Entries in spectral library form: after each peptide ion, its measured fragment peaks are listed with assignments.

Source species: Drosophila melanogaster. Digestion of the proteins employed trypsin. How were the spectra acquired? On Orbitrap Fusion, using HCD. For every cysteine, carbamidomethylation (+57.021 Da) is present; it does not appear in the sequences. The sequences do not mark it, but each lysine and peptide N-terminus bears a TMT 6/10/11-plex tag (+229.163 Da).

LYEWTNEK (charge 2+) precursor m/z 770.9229
136.076	31 "Imm-Y"
159.092	45 "Imm-W"
159.133	17
173.149	40
175.156	23
176.159	55
186.153	39
188.159	72
218.150	14
227.956	14
229.166	24
229.186	17
230.170	1000 "cleaved tag"
293.113	23 "int(YE)"
313.243	22
315.259	236 "a1"
330.270	12
343.254	362 "b1"
376.275	225 "y1"
478.322	69 "a2"
479.192	12 "int(YEW)"
487.307	29 "y2-H2O"
505.317	103 "y2"
506.317	196 "b2"
602.335	13 "y3-NH3"
607.365	113 "a3"
619.360	161 "y3"
635.359	397 "b3"
676.382	16
702.397	14 "y4-H2O"
703.381	11 "y4-NH3"
720.408	216 "y4"
748.361	11
748.911	16
761.919	25 "precursor-H2O²⁺"
762.410	33 "precursor-NH3²⁺"
793.443	89 "a4"
821.439	143 "b4"
878.458	29
888.476	14 "y5-H2O"
889.462	14 "y5-NH3"
894.491	25 "a5"
904.476	22 "b5-H2O"
906.487	202 "y5"
922.486	91 "b5"
1008.535	23
1017.521	21 "y6-H2O"
1018.513	24 "b6-H2O"
1035.530	118 "y6"
1137.576	34 "a7"
1165.572	84 "b7"
1166.558	15
1181.566	13 "y7-NH3"
1182.598	13
1183.583	43
1198.593	183 "y7"
1311.677	65
1338.690	14
1364.703	17
1365.694	51
1367.710	17
1368.699	43
1382.713	229
1385.723	185
Probability: 99%

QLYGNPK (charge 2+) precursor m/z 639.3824
110.071	80
136.075	44 "Imm-Y"
141.591	27
173.149	108
175.119	52
175.156	55
176.159	113
186.153	56
188.159	47
227.962	73
230.169	1000 "cleaved tag"
235.308	27
247.196	81
315.202	39
316.201	33
318.211	27
330.233	174 "a1"
335.135	35 "int(YGN)"
335.178	28
340.201	27
349.176	48
357.243	51
358.228	682 "b1"
376.275	119 "y1"
379.580	27
384.696	33
386.260	37
411.351	34
443.318	115 "a2"
471.312	324 "b2"
473.328	987 "y2"
560.289	39
569.360	33 "y3-H2O"
570.344	57 "y3-NH3"
587.371	64 "y3"
606.380	95 "a3"
615.327	48
630.871	139 "precursor-NH3²⁺"
634.375	256 "b3"
644.392	274 "y4"
686.366	37
691.397	226 "b4"
708.418	32
760.416	41
777.443	166 "a5"
788.410	48 "b5-NH3"
805.441	461 "b5"
806.425	36
807.456	367 "y5"
814.427	34
832.357	27
920.544	219 "y6"
1031.566	40
1048.598	112
1053.037	27
1101.631	27
1102.608	95
1105.619	75
1119.551	37
1119.637	337
1122.645	144
1123.553	35
1123.642	219
1167.608	34
Probability: 99%

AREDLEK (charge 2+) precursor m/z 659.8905
112.087	68 "Imm-R-NH3"
116.070	73
156.123	55
158.092	82
159.133	104
173.149	80
175.119	372
176.159	108
186.153	52
188.159	83
230.170	980 "cleaved tag"
240.097	66
301.207	62 "b1"
315.259	60
343.254	64
376.275	212 "y1"
415.286	169
415.782	70
432.219	72
457.308	88 "b2"
479.310	56
479.811	73
481.260	52
505.318	74 "y2"
529.843	64
543.841	62
544.342	71
561.262	62
572.314	54
580.827	100
586.349	58 "b3"
603.377	56
607.870	71
608.371	126
618.402	317 "y3"
629.392	78
629.872	80
638.879	127
643.889	66
650.884	79 "precursor-H2O²⁺"
651.376	1000 "precursor-NH3²⁺"
654.020	65
684.350	230 "b4-NH3"
701.377	432 "b4"
708.411	52
708.912	66
733.428	93 "y4"
762.345	60
817.915	57
862.471	96 "y5"
901.471	93
902.969	50
909.977	223
915.510	80 "a6"
926.477	98 "b6-NH3"
943.504	183 "b6"
944.488	84
961.514	386
1089.608	126
1100.615	58
1143.620	329
1146.628	230
1160.646	835
1163.655	502
Probability: 99%

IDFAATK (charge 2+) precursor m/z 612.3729
110.071	18
119.081	48
173.149	45
176.159	62
186.153	43
188.159	55
195.076	22
227.959	95
230.113	56
230.170	1000 "cleaved tag"
273.211	18
315.259	219 "a1"
316.218	34
319.197	24
323.728	19
343.254	162 "b1"
344.212	139
357.319	20
360.280	26
376.275	289 "y1"
386.296	38
405.176	30 "int(DFAA)"
429.302	53
457.297	61
458.281	535 "b2"
477.323	197 "y2"
489.311	19
489.360	140
490.318	25
504.333	21
509.885	18
548.360	176 "y3"
577.355	53 "a3"
603.859	55 "precursor-NH3²⁺"
604.384	38
605.349	163 "b3"
609.342	19
619.397	106 "y4"
620.360	29
648.392	58 "a4"
676.386	215 "b4"
687.666	18
719.426	38 "a5"
722.441	20
735.388	145
747.424	165 "b5"
748.454	21 "y5-H2O"
766.465	258 "y5"
767.451	55
820.478	31 "a6"
848.469	98 "b6"
866.481	69
880.534	52
881.492	222 "y6"
907.482	23
994.575	121
1047.603	20
1048.590	54
1051.597	36
1065.614	332
1066.611	346
1068.621	153
1069.621	237
1168.762	18
Probability: 99%

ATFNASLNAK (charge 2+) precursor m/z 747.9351
110.071	61
113.031	23
121.618	25
133.043	29
133.986	27
136.076	31
141.102	58
144.301	26
169.097	81
173.150	50
175.119	56
175.156	50
176.160	50
186.152	33
188.160	26
191.867	26
227.961	126
230.170	1000 "cleaved tag"
248.180	36
268.165	43
272.124	86
273.212	73 "a1"
276.166	63
301.207	86 "b1"
301.243	228
329.238	226
335.918	28
345.627	27
358.228	34
376.276	243 "y1"
402.255	33 "b2"
447.313	151 "y2"
479.042	39
497.326	34
523.746	60
548.323	37
561.356	53 "y3"
596.395	32
610.376	81
635.372	37 "a4"
663.366	44 "b4"
679.478	30
721.726	25
734.403	36 "b5"
738.435	36
739.423	44 "precursor-NH3²⁺"
761.474	33 "y5"
821.436	30 "b6"
842.466	26
898.466	48
899.468	107
946.548	29 "y7"
1008.494	31
1069.574	30
1093.607	35
1119.597	60 "b9"
1165.623	116
1166.625	312
1265.702	28
1319.744	32
1336.737	128
1340.744	42
1343.110	26
Probability: 99%